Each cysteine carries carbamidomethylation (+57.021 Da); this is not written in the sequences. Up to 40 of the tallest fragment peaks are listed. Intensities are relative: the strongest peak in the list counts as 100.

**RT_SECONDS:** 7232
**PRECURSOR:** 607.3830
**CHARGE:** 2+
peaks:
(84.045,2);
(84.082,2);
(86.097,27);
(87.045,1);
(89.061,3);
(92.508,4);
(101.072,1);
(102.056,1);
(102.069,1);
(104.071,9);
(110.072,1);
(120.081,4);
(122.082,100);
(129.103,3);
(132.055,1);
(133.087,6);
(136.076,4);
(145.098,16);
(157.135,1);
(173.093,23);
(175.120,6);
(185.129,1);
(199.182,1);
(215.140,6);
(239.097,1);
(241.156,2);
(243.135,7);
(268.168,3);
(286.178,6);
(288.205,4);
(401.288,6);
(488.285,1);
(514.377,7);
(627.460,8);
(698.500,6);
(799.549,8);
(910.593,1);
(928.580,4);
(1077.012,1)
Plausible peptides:
1. TALETAILLLR, firm, 99%
Elemental formula: C55H100N14O16
Matched intensity: 49%
Bond coverage: 9 of 10
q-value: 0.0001
Observed mass: 1212.751 Da
Order not fixed by the main ion series: T1-A2
Marked peaks: {"84.045": "imm E-H2O", "86.097": "imm L/I", "102.056": "imm E", "145.098": "a2", "157.135": "internal AL-CO", "173.093": "b2", "175.120": "y1", "185.129": "internal AL", "215.140": "internal LE-CO", "243.135": "internal LE", "268.168": "b3-H2O", "286.178": "b3", "288.205": "y2", "401.288": "y3", "514.377": "y4", "627.460": "y5", "698.500": "y6", "799.549": "y7", "928.580": "y8"}

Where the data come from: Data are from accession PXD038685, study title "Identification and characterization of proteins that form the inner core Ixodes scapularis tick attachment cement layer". The study's record names Ixodes scapularis and Oryctolagus cuniculus. Laser-captured cement from skin cryosections extracted in urea buffer, reduced (TCEP), alkylated (iodoacetamide), trypsin-digested in solution; nanoflow reversed-phase C18 LC-MS/MS on Easy NanoLC II with Q Exactive, searched against tick and rabbit proteins. Sample details: extract: urea protein extract, trypsin digest. Proteolysis was carried out with trypsin. Mass spectrometer used: Q Exactive HF.